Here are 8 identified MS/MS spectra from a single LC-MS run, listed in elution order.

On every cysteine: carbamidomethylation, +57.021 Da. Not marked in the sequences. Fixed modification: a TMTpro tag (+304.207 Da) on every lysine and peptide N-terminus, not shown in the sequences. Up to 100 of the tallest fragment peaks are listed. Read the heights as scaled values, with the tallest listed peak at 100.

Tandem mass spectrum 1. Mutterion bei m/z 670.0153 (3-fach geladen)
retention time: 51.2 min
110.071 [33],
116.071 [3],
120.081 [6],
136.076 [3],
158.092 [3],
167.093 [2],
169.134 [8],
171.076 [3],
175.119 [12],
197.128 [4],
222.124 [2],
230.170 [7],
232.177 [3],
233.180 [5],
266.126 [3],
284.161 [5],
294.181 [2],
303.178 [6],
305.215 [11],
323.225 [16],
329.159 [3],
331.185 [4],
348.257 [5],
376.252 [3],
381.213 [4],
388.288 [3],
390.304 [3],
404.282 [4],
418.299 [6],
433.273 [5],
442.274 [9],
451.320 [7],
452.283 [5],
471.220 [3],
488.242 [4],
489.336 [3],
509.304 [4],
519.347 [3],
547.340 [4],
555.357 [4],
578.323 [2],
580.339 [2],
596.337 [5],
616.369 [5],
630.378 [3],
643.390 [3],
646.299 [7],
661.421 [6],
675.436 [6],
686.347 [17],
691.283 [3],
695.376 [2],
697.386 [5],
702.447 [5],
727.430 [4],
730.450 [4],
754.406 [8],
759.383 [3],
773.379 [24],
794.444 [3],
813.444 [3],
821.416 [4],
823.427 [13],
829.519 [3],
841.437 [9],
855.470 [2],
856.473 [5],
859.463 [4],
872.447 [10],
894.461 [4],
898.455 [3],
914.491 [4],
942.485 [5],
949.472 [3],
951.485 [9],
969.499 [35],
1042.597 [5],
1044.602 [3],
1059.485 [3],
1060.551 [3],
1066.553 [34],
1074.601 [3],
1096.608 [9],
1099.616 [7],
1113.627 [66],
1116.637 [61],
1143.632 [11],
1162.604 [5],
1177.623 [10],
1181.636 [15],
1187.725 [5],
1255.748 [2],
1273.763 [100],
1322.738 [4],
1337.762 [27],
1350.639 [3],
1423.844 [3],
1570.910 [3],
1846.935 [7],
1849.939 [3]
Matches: {"FGSTGSTPPVSPTPSER": "very strong"}
Calculated monoisotopic mass: 2007.0234 Da | Precursor error: +0.3 ppm | Explained intensity: 29%
Annotation:
mz,ion
175.119,y1
488.242,y4
686.347,y6
773.379,y7
872.447,y8
969.499,y9
1066.553,y10
452.283,b1
509.304,b2
596.337,b3
697.386,b4
754.406,b5
841.437,b6
942.485,b7
158.092,y1-NH3
471.220,y4-NH3
951.485,y9-H2O
578.323,b3-H2O
823.427,b6-H2O
813.444,a6
914.491,a7
284.161,int PVS
294.181,int PPV
381.213,int PPVS
120.081,imm. F
305.215,cleaved tag

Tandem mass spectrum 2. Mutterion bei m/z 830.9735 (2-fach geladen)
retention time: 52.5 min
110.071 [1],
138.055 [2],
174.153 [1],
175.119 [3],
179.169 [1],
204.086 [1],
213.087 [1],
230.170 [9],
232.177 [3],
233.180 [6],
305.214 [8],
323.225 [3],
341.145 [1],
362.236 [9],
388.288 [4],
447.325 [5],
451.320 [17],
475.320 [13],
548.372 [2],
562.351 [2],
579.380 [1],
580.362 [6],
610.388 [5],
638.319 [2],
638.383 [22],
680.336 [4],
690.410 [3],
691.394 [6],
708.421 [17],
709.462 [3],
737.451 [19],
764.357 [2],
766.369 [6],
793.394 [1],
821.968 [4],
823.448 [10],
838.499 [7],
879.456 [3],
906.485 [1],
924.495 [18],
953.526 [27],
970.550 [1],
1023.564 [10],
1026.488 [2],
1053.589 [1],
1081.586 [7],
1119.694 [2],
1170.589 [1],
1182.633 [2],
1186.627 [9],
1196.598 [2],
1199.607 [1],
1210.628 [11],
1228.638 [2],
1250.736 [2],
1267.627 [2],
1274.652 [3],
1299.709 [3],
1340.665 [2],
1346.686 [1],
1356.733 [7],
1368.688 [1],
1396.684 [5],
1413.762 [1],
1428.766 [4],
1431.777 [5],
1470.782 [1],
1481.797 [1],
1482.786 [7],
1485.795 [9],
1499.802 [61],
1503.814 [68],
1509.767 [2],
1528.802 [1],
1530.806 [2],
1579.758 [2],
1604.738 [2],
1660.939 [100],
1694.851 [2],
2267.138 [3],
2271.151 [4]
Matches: {"GLYVTDQEK": "very strong"}
Calculated monoisotopic mass: 1659.9329 Da | Precursor error: -0.3 ppm | Explained intensity: 56% | Organism: Rattus norvegicus
Annotation:
mz,ion
451.320,y1
580.362,y2
708.421,y3
823.448,y4
924.495,y5
1023.564,y6
1186.627,y7
1299.709,y8
362.236,b1
475.320,b2
638.383,b3
737.451,b4
838.499,b5
953.526,b6
1081.586,b7
1210.628,b8
562.351,y2-H2O
690.410,y3-H2O
691.394,y3-NH3
906.485,y5-H2O
447.325,a2
610.388,a3
1053.589,a7
1182.633,a8
821.968,precursor-H2O++
1660.939,precursor
305.214,cleaved tag

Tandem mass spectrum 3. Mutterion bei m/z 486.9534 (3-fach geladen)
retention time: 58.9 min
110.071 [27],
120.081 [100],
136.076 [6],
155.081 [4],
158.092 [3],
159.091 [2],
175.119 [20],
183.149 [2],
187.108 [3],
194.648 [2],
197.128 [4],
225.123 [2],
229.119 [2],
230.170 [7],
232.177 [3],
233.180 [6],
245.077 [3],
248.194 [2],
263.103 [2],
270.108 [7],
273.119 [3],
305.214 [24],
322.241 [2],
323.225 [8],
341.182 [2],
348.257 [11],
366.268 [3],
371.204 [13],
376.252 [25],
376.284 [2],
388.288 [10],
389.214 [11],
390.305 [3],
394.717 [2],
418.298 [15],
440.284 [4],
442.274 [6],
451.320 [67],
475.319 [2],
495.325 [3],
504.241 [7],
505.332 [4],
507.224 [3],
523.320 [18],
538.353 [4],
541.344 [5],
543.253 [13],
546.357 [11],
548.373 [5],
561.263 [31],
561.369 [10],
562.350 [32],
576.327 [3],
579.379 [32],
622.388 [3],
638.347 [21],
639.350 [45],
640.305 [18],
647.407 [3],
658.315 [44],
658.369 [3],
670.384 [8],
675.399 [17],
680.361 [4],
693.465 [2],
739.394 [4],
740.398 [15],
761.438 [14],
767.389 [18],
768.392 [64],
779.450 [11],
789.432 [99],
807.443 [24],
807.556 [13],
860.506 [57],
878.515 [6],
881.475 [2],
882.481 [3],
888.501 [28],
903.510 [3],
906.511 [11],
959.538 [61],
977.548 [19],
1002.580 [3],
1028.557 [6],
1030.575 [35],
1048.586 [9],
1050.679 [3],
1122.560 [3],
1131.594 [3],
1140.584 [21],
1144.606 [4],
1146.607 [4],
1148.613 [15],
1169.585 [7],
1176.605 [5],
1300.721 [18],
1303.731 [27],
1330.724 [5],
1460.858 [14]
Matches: {"AFDELQK": "very strong"}
Calculated monoisotopic mass: 1457.8375 Da | Precursor error: +0.6 ppm | Explained intensity: 26% | Organism: Rattus norvegicus
Annotation:
mz,ion
451.320,y1
579.379,y2
376.252,b1
523.320,b2
638.347,b3
767.389,b4
561.369,y2-H2O
562.350,y2-NH3
348.257,a1
495.325,a2
739.394,a4
120.081,imm. F
305.214,cleaved tag

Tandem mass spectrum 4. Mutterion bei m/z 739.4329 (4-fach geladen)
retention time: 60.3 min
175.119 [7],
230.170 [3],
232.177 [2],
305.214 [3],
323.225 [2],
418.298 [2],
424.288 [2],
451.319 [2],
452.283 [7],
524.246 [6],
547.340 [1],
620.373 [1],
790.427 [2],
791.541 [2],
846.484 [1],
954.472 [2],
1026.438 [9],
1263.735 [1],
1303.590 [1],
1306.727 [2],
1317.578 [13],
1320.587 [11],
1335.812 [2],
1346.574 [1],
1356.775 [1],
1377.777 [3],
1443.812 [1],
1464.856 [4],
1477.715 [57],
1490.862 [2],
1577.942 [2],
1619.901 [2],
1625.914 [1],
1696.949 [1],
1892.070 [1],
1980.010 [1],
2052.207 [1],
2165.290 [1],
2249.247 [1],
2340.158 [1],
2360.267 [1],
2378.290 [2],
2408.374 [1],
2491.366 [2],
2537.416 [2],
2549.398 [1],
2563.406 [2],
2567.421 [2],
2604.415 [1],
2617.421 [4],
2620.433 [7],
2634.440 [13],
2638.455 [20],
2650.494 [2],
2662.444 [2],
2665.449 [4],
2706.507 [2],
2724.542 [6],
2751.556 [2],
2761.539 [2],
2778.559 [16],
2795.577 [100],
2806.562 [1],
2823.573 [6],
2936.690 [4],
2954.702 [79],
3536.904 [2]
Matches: {"IENELKEINTNQEALKR": "strong"}
Calculated monoisotopic mass: 2953.7018 Da | Precursor error: +0.2 ppm | Explained intensity: 28% | Organism: Rattus norvegicus
Annotation:
mz,ion
175.119,y1
791.541,y4
1263.735,y8
1377.777,y9
1490.862,y10
1619.901,y11
2052.207,y12
2165.290,y13
2408.374,y15
2537.416,y16
418.298,b1
547.340,b2
790.427,b4
1335.812,b6
1464.856,b7
1577.942,b8
452.283,y5-NH3++
2954.702,precursor
305.214,cleaved tag

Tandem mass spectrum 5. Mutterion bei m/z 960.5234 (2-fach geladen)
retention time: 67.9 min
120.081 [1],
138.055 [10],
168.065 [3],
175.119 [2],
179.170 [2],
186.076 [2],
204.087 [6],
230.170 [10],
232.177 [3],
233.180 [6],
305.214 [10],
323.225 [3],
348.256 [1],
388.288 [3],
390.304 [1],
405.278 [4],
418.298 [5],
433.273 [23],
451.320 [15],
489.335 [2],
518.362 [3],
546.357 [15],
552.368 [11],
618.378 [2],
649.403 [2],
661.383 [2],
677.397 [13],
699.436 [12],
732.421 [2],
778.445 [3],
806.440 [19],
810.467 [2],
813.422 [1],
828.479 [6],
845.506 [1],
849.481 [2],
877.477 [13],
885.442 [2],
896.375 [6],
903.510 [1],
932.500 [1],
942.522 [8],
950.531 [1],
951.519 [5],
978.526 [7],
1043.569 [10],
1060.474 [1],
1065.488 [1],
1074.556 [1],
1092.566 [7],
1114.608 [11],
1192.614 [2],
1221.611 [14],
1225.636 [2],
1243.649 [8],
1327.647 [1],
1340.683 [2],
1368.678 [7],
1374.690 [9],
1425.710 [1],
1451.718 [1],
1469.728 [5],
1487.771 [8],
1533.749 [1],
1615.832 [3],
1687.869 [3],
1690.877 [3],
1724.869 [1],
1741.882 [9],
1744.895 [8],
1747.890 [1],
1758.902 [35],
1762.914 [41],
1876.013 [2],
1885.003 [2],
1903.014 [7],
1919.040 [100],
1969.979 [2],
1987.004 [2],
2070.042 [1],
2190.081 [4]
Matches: {"QLMEATNEFTK": "very strong"}
Calculated monoisotopic mass: 1919.0319 Da | Precursor error: +0.2 ppm | Explained intensity: 46%
Annotation:
mz,ion
451.320,y1
552.368,y2
699.436,y3
828.479,y4
942.522,y5
1043.569,y6
1114.608,y7
1243.649,y8
1374.690,y9
1487.771,y10
433.273,b1
546.357,b2
677.397,b3
806.440,b4
877.477,b5
978.526,b6
1092.566,b7
1221.611,b8
1368.678,b9
1469.728,b10
810.467,y4-H2O
1225.636,y8-H2O
1074.556,b7-H2O
1451.718,b10-H2O
405.278,a1
518.362,a2
649.403,a3
778.445,a4
849.481,a5
950.531,a6
1340.683,a9
951.519,precursor-H2O++
120.081,imm. F
305.214,cleaved tag

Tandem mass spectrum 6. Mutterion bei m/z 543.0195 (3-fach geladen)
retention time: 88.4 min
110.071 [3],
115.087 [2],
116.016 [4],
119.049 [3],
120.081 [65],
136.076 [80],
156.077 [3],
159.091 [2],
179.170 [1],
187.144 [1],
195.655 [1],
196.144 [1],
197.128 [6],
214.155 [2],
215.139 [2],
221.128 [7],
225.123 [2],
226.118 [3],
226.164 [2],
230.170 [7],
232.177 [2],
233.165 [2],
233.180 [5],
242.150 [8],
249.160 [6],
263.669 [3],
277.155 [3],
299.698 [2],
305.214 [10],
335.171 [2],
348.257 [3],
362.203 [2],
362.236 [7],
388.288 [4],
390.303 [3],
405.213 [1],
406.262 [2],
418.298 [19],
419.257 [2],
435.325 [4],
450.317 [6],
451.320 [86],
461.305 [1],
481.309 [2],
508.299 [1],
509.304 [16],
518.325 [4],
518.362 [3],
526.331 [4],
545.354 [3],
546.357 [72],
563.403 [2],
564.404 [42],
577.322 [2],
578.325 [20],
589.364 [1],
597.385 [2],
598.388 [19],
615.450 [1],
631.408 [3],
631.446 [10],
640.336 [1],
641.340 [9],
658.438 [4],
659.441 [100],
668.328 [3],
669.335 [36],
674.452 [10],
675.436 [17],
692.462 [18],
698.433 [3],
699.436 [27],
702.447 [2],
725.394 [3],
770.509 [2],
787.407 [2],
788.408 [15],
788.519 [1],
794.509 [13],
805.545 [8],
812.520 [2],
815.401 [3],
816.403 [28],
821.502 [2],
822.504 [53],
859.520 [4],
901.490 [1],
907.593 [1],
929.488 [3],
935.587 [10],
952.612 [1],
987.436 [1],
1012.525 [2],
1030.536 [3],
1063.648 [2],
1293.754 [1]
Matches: {"LQLYLQLK": "very strong"}
Calculated monoisotopic mass: 1626.0366 Da | Precursor error: +0.1 ppm | Explained intensity: 59% | Organism: Rattus norvegicus
Annotation:
mz,ion
451.320,y1
226.164,y1++
564.404,y2
692.462,y3
805.545,y4
418.298,b1
546.357,b2
659.441,b3
822.504,b4
935.587,b5
1063.648,b6
674.452,y3-H2O
675.436,y3-NH3
788.519,y4-NH3
390.303,a1
518.362,a2
631.446,a3
794.509,a4
907.593,a5
214.155,int QL-CO
242.150,int QL
249.160,int LY-CO
277.155,int LY
405.213,int QLY
136.076,imm. Y
305.214,cleaved tag
Apparently also in the isolation window: GFCFITFK (3+), giving b2 509.304, y2 598.388, b3 669.335, y3 699.436, y4 812.520, b4 816.403, b5 929.488, b6 1030.536

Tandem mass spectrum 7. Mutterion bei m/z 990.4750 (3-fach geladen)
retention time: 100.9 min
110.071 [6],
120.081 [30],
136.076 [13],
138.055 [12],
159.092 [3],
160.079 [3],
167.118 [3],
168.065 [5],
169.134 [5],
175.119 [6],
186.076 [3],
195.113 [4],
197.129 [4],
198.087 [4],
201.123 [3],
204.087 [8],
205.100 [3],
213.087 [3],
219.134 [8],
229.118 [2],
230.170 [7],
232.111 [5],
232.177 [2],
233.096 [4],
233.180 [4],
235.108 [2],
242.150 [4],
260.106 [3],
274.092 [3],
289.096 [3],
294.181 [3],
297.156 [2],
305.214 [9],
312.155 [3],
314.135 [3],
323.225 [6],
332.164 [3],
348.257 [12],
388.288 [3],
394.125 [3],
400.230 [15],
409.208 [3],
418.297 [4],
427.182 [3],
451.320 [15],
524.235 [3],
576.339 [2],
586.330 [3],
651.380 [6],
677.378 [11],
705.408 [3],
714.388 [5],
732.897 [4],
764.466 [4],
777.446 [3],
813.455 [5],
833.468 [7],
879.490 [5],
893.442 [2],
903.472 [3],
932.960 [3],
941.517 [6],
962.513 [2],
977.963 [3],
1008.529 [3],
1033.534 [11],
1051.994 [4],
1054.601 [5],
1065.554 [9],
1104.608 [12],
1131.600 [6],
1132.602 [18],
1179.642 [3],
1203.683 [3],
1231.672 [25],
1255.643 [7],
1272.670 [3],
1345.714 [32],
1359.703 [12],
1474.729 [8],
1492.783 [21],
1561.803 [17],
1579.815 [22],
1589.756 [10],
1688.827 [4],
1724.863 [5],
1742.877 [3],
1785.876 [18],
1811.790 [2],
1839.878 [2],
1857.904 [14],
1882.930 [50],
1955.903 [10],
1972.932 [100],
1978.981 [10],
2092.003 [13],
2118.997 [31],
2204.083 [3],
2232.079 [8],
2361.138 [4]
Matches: {"RDSGQQGVVNFSYDDFIQCVMTV": "very strong"}
Calculated monoisotopic mass: 2968.4020 Da | Precursor error: +0.4 ppm | Explained intensity: 48% | Organism: Rattus norvegicus
Annotation:
mz,ion
219.134,y2
576.339,b2
1033.534,b7
1132.602,b8
1231.672,b9
1345.714,b10
1492.783,b11
1579.815,b12
1742.877,b13
1857.904,b14
1972.932,b15
2361.138,b18
201.123,y2-H2O
332.164,y3-H2O
1561.803,b12-H2O
1724.863,b13-H2O
1839.878,b14-H2O
1955.903,b15-NH3
977.963,b15-H2O++
1051.994,b16-NH3++
1104.608,a8
1203.683,a9
205.100,int MT-CO
232.111,int CV-CO
233.096,int MT
235.108,int FS
242.150,int IQ
260.106,int CV
289.096,int QC
394.125,int YDD
120.081,imm. F
136.076,imm. Y
305.214,cleaved tag

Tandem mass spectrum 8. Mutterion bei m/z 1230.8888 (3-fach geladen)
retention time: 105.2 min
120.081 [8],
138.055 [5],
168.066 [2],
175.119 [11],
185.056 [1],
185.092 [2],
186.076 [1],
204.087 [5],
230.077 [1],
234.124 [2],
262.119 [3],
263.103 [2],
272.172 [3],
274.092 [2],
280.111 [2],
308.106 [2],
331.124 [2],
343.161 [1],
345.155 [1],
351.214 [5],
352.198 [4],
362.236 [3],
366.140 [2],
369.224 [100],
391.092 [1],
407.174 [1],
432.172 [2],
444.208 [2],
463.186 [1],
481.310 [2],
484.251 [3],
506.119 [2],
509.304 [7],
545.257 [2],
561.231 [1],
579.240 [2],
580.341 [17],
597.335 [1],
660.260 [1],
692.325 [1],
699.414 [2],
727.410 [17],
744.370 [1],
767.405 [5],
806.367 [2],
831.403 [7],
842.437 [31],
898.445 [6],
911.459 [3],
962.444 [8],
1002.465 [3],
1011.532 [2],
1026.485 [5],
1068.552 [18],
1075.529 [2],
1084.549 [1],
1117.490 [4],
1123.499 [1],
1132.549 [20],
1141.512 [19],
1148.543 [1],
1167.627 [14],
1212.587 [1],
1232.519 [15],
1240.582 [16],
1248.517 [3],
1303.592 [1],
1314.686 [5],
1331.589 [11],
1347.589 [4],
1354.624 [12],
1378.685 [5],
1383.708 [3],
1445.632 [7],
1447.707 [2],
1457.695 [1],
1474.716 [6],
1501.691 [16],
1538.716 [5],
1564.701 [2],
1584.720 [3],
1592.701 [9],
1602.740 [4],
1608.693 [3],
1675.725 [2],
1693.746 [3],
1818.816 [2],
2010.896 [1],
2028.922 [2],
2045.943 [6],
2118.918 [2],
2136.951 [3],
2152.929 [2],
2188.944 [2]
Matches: {"GFAFDCDDVNFTTDNLCFVGLM(ox)SM(ox)IDPPR": "very strong"}
Calculated monoisotopic mass: 3689.6471 Da | Precursor error: -0.7 ppm | Explained intensity: 57% | Organism: Rattus norvegicus
Annotation:
mz,ion
175.119,y1
272.172,y2
369.224,y3
484.251,y4
597.335,y5
744.370,y6
831.403,y7
1148.543,y10
362.236,b1
509.304,b2
580.341,b3
727.410,b4
842.437,b5
1002.465,b6
1117.490,b7
1232.519,b8
1331.589,b9
1445.632,b10
1592.701,b11
1693.746,b12
2136.951,b16
351.214,y3-H2O
352.198,y3-NH3
767.405,y7-CH4SO
1084.549,y10-CH4SO
1675.725,b12-H2O
481.310,a2
699.414,a4
1303.592,a9
1564.701,a11
230.077,int DN
234.124,int NF-CO
262.119,int NF
263.103,int FD
280.111,int CF-CO
308.106,int CF
331.124,int TDN
343.161,int DNL
391.092,int DCD
407.174,int CFV
432.172,int TTDN
444.208,int TDNL
463.186,int SM(ox)ID
506.119,int DCDD
120.081,imm. F

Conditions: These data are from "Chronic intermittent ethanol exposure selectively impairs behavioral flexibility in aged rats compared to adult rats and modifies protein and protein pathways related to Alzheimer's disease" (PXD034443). The sample is from Rattus norvegicus. Sample conditions: material: hippocampus; time: aged (70 weeks old at start); tmt mix: ethanol gavage and water gavage rats; fraction: 2. Cleavage enzyme: trypsin. These spectra were measured on Q Exactive HF.